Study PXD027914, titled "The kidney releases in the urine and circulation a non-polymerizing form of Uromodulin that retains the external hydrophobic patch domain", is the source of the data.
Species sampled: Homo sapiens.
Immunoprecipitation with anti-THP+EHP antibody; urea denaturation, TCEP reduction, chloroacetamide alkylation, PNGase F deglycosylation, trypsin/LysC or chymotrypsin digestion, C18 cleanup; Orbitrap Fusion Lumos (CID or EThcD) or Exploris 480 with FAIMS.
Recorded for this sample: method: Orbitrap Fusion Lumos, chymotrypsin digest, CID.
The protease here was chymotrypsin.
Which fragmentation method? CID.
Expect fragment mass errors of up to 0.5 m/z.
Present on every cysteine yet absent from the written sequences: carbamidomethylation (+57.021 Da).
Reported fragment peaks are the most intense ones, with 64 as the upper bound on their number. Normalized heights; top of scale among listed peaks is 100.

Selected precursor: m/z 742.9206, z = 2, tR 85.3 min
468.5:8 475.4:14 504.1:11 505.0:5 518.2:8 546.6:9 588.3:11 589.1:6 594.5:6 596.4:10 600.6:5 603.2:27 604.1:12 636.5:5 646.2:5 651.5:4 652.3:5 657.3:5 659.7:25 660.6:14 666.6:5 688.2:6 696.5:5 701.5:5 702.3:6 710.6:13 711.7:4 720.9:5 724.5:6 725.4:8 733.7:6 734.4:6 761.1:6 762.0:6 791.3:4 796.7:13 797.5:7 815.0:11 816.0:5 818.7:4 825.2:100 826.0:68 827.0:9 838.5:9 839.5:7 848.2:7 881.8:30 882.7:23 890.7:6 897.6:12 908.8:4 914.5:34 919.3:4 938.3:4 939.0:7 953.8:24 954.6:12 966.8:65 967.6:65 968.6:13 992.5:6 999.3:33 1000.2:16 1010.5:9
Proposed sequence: SSINDAPVLISQKL, probability 40%
Peak labels:
- 475.4: y4+
- 968.6: y9+
- 897.6: y8+
- 588.3: b6+
- 1010.5: b10+
- 992.5: b10-H2O+
- 657.3: a7+
- 701.5: y6+